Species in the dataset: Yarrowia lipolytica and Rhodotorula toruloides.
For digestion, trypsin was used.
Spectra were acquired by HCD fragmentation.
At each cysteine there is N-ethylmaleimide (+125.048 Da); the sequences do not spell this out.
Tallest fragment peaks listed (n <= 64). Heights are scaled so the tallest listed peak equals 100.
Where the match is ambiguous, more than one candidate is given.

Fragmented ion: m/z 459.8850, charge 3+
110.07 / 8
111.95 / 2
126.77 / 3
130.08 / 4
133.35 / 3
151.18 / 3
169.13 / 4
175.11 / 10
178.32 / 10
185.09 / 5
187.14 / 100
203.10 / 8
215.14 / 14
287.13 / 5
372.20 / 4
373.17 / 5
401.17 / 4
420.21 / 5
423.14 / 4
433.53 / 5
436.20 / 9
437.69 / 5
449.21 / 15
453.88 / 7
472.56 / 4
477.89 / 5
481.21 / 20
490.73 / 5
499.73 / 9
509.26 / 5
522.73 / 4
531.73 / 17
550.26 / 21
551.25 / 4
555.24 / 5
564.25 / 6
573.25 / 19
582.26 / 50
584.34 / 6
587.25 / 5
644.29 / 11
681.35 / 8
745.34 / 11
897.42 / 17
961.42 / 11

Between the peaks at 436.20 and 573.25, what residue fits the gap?
Gap 137.05: histidine (H), residue mass 137.06.

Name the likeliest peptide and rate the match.
1) TLTTSETAHNM(+15.99)R: 95%

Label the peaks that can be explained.
y3 = 436.20, y4 = 573.25, y4++ = 287.13, y5 = 644.29, y6 = 745.34, y6++ = 373.17, y7++ = 437.69, y8 = 961.42, y8++ = 481.21, y9++ = 531.73, y10++ = 582.26, b2 = 215.14, y3-CH4SO = 372.20, y4-CH4SO = 509.26, y6-CH4SO = 681.35, y8-CH4SO = 897.42, y8-CH4SO++ = 449.21, y9-CH4SO++ = 499.73, y9-H2O++ = 522.73, y10-CH4SO++ = 550.26, a2 = 187.14, p-H2O+++ = 453.88, TT-CO internal = 175.11, TT-H2O internal = 185.09, TT internal = 203.10, immonium H = 110.07

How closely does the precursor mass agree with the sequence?
We calculate m/z 459.8858, so the error is -1.6 ppm.

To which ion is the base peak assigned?
The m/z 187.14 peak is a2, meaning the first 2 residues (TL), charge 1+, minus CO.